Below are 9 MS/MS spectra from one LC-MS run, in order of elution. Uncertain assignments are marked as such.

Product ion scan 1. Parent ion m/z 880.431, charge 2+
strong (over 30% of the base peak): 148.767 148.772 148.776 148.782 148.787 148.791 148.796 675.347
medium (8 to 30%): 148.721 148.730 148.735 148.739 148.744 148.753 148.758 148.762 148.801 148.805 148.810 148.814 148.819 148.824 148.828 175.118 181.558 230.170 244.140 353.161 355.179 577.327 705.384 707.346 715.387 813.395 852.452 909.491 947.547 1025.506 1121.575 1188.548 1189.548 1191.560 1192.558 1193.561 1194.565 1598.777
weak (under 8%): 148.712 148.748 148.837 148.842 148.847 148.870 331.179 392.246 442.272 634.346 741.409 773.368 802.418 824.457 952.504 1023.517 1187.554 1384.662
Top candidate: [TMTpro]-SGQGAFGNMC[Carbamidomethyl]RGGR picked at isotope +1
ID confidence: 0.90
Organism: Homo sapiens
Labelled peaks:
  175.118 y1
  392.246 b1
  577.327 b3
  634.346 b4
  705.384 b5
  852.452 b6
  1023.517 b8
  824.457 a6

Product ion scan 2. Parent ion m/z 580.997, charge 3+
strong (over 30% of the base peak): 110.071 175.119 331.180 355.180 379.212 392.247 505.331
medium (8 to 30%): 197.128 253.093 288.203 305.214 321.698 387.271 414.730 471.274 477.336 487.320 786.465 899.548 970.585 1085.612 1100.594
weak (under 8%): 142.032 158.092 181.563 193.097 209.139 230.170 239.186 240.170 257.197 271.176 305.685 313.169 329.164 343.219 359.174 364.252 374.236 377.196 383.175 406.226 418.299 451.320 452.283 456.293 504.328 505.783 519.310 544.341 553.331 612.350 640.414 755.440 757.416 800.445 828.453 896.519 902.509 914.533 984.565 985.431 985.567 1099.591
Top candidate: [TMTpro]-SLHDALC[Trioxidation]VVK[TMTpro]
ID confidence: 0.85
Other contenders: something else (confidence 0.15)
Organism: Homo sapiens
Labelled peaks:
  451.320 y1
  800.445 y4
  984.565 y6
  1099.591 y7
  392.247 b1
  505.331 b2
  321.698 b3²⁺
  757.416 b4
  379.212 b4²⁺
  828.453 b5
  414.730 b5²⁺
  471.274 b6²⁺
  487.320 b2-H2O
  364.252 a1
  477.336 a2
  253.093 internal HD
  110.071 immonium H
  305.214 intact tag

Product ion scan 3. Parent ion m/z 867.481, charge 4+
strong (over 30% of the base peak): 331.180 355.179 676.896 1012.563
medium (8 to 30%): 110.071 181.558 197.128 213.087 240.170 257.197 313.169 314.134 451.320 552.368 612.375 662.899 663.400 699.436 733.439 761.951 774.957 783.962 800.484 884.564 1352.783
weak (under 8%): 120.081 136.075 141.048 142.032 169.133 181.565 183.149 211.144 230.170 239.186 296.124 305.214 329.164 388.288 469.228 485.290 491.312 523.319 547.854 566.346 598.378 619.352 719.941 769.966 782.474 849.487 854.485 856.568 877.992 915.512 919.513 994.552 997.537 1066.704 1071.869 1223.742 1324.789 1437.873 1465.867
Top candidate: [TMTpro]-MEHK[TMTpro]SGSLSSSRESAFTSPISVTK[TMTpro] picked at isotope +1
ID confidence: 0.25
Other contenders: [TMTpro]-VVDN[Deamidated]TTAK[TMTpro]EFADSLGIPFLETSAK[TMTpro] (confidence 0.15); [TMTpro]-VVDNTTAK[TMTpro]EFADSLGIPFLETSAK[TMTpro] picked at isotope +1 (confidence 0.05); something else (confidence 0.55)
Labelled peaks for the first candidate:
  451.320 y1
  552.368 y2
  994.552 y16²⁺
  110.071 immonium H
  120.081 immonium F
  305.214 intact tag

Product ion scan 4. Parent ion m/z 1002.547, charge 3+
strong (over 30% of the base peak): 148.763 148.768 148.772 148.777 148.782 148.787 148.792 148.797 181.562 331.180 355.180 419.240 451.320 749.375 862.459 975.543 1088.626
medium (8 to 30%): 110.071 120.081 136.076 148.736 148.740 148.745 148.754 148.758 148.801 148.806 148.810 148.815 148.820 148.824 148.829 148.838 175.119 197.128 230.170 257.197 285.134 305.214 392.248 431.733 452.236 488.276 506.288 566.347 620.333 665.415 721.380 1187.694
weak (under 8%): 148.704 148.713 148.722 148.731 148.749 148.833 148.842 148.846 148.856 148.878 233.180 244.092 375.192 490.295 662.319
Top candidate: [TMTpro]-NERSALN[Deamidated]EVHLVVMRLLSVFMSR
ID confidence: 0.25
Other contenders: [TMTpro]-NERSALNEVHLVVMRLLSVFMSR picked at isotope +1 (confidence 0.20); something else (confidence 0.55)
Labelled peaks for the first candidate:
  175.119 y1
  620.333 y10²⁺
  862.459 b5
  431.733 b5²⁺
  975.543 b6
  488.276 b6²⁺
  110.071 immonium H
  120.081 immonium F

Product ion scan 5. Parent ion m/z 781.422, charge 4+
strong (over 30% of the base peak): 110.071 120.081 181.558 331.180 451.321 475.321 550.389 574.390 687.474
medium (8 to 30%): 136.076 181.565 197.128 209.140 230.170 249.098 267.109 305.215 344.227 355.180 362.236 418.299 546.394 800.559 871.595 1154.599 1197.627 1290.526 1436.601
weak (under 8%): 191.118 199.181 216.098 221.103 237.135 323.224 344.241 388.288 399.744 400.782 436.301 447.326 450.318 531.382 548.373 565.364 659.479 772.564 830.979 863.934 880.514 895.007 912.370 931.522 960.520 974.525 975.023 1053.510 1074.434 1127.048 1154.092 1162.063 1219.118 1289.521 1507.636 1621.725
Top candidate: [TMTpro]-GLVLIAFSQYLQQC[Carbamidomethyl]PFDEHVK[TMTpro], carrying a sodium ion in place of a proton (+21.982 Da) at an undetermined site
ID confidence: 0.90
Organism: Bos taurus
Labelled peaks:
  451.321 y1
  550.389 y2
  344.227 y3²⁺
  1197.627 y7
  863.934 y11²⁺
  1162.063 y16²⁺
  362.236 b1
  475.321 b2
  574.390 b3
  687.474 b4
  800.559 b5
  871.595 b6
  399.744 y4-H2O²⁺
  447.326 a2
  546.394 a3
  659.479 a4
  772.564 a5
  209.140 internal HV-CO
  216.098 internal SQ
  237.135 internal HV
  249.098 internal EH-H2O
  267.109 internal EH
  110.071 immonium H
  120.081 immonium F
  136.076 immonium Y
  305.215 intact tag

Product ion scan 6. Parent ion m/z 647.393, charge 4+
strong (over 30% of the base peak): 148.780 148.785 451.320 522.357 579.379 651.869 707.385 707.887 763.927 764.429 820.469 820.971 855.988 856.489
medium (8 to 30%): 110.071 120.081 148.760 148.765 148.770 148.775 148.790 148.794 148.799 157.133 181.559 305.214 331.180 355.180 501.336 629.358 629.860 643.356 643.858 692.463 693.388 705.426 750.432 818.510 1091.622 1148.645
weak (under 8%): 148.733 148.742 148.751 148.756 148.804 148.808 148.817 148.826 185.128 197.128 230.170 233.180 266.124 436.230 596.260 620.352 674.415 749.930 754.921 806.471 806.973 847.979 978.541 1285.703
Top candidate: [TMTpro]-PVFGIC[Carbamidomethyl]LGHQLLALAIGAK[TMTpro]
ID confidence: 0.99
Organism: Homo sapiens
Labelled peaks:
  451.320 y1
  522.357 y2
  579.379 y3
  692.463 y4
  501.336 b2
  705.426 b4
  818.510 b5
  978.541 b6
  1091.622 b7
  1148.645 b8
  1285.703 b9
  643.356 b9²⁺
  707.385 b10²⁺
  763.927 b11²⁺
  820.469 b12²⁺
  855.988 b13²⁺
  754.921 b11-H2O²⁺
  157.133 internal LA-CO
  185.128 internal LA
  266.124 internal HQ
  436.230 internal LGHQ
  110.071 immonium H
  120.081 immonium F
  305.214 intact tag
  643.858 b9²⁺ iso1
  707.887 b10²⁺ iso1
  764.429 b11²⁺ iso1
  820.971 b12²⁺ iso1
  856.489 b13²⁺ iso1

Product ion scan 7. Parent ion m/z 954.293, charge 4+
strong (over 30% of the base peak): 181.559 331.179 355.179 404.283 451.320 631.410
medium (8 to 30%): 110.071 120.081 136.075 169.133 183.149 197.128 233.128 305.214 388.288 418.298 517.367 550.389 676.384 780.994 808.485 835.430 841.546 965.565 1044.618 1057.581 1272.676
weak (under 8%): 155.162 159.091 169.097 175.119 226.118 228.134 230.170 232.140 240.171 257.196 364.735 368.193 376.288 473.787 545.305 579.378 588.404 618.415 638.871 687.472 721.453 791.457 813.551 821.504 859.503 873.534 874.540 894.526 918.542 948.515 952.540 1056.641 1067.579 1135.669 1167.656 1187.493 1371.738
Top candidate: [TMTpro]-VIAVADDFC[Carbamidomethyl]K[TMTpro]VHLFQYPC[Carbamidomethyl]SK[TMTpro]AK[TMTpro] picked at isotope +1
ID confidence: 0.80
Other contenders: something else (confidence 0.20)
Labelled peaks:
  451.320 y1
  404.283 b1
  517.367 b2
  588.404 b3
  687.472 b4
  873.534 b6
  1167.656 b15-H2O²⁺
  376.288 a1
  110.071 immonium H
  120.081 immonium F
  136.075 immonium Y
  305.214 intact tag
  874.540 b6 iso1

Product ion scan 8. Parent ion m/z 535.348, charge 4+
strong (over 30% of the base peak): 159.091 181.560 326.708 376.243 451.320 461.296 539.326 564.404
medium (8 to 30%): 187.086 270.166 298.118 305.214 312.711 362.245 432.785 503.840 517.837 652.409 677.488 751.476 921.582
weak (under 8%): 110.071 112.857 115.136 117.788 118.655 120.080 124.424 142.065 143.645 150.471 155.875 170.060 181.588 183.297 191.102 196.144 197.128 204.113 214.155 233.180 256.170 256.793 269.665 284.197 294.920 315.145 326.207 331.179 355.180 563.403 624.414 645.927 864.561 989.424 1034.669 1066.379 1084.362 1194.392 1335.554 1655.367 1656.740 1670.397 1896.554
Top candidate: [TMTpro]-PHLVLGLLWQIIK[TMTpro]
ID confidence: 0.99
Labelled peaks:
  451.320 y1
  564.404 y2
  677.488 y3
  539.326 b2
  270.166 b2²⁺
  652.409 b3
  326.708 b3²⁺
  751.476 b4
  376.243 b4²⁺
  864.561 b5
  432.785 b5²⁺
  921.582 b6
  461.296 b6²⁺
  1034.669 b7
  517.837 b7²⁺
  624.414 a3
  284.197 internal LGL
  315.145 internal WQ
  110.071 immonium H
  159.091 immonium W
  305.214 intact tag

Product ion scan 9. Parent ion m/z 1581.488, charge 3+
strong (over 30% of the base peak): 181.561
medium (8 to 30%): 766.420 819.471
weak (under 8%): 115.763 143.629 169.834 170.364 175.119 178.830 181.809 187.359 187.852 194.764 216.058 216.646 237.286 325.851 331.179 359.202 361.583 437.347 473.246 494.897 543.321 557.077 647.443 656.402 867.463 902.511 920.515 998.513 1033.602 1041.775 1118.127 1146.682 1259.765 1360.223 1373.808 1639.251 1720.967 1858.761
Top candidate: [TMTpro]-THLYTLILNPDNSFEILVDQSVVNSGNLLNDMTPPVNPSR picked at isotope +1
ID confidence: 0.55
Other contenders: [TMTpro]-THLYTLILNPDN[Deamidated]SFEILVDQSVVNSGNLLNDMTPPVNPSR (confidence 0.15); [TMTpro]-THLYTLILNPDNSFEILVDQSVVN[Deamidated]SGNLLNDMTPPVNPSR (confidence 0.05); [TMTpro]-THLYTLILNPDNSFEILVDQSVVNSGN[Deamidated]LLNDMTPPVNPSR (confidence 0.05); something else (confidence 0.20)
Labelled peaks for the first candidate:
  175.119 y1
  359.202 y3
  473.246 y4
  766.420 y7
  867.463 y8
  998.513 y9
  543.321 b2
  656.402 b3
  819.471 b4
  920.515 b5
  1033.602 b6
  1146.682 b7
  1259.765 b8
  1373.808 b9
  902.511 b5-H2O

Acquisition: The sample originates from Homo sapiens. The peptides result from digestion with trypsin. Fragmentation was carried out by HCD, with Orbitrap Eclipse as the instrument.